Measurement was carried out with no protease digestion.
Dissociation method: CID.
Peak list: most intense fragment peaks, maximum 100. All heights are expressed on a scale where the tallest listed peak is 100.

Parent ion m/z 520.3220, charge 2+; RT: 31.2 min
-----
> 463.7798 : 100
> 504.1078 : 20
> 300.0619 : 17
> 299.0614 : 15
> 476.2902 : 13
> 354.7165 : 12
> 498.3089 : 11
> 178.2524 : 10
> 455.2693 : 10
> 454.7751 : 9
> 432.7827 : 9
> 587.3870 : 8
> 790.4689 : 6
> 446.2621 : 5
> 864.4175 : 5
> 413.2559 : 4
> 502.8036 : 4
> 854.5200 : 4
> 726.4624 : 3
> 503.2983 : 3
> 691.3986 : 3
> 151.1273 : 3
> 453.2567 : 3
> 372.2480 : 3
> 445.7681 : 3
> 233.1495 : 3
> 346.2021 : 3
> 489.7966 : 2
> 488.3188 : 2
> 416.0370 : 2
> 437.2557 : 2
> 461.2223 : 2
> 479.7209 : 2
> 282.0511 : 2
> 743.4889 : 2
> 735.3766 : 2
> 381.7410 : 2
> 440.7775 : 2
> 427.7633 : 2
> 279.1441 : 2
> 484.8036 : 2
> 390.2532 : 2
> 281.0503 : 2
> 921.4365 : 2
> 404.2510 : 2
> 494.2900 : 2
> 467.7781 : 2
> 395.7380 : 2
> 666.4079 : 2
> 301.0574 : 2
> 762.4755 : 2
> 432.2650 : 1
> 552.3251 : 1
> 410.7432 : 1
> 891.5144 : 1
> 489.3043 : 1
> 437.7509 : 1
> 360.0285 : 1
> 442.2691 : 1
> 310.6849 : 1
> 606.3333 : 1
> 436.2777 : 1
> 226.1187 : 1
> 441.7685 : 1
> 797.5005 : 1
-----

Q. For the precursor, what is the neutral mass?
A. 1038.629 Da, obtained as 2 × (m/z − 1.00728).

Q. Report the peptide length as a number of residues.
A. 9 residues long.

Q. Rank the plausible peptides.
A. APQRVRVTL (confident)

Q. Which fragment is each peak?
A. 233.1495 -> y2; 279.1441 -> b3-H2O; 346.2021 -> b6-NH3++; 354.7165 -> b6++; 372.2480 -> y6++; 395.7380 -> b7-NH3++; 404.2510 -> b7++; 427.7633 -> y7-NH3++; 436.2777 -> y7++; 445.7681 -> b8-H2O++; 446.2621 -> b8-NH3++; 453.2567 -> b4; 454.7751 -> b8++; 476.2902 -> y8-NH3++; 484.8036 -> y8++; 488.3188 -> y4; 552.3251 -> b5; 587.3870 -> y5; 691.3986 -> b6-NH3; 726.4624 -> y6-NH3; 743.4889 -> y6; 790.4689 -> b7-NH3; 854.5200 -> y7-NH3; 891.5144 -> b8-NH3

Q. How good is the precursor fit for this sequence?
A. Calculation gives m/z 520.3222, hence an error of -0.4 ppm.

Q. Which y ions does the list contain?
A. y2, y4, y5, y6, y7 and y8.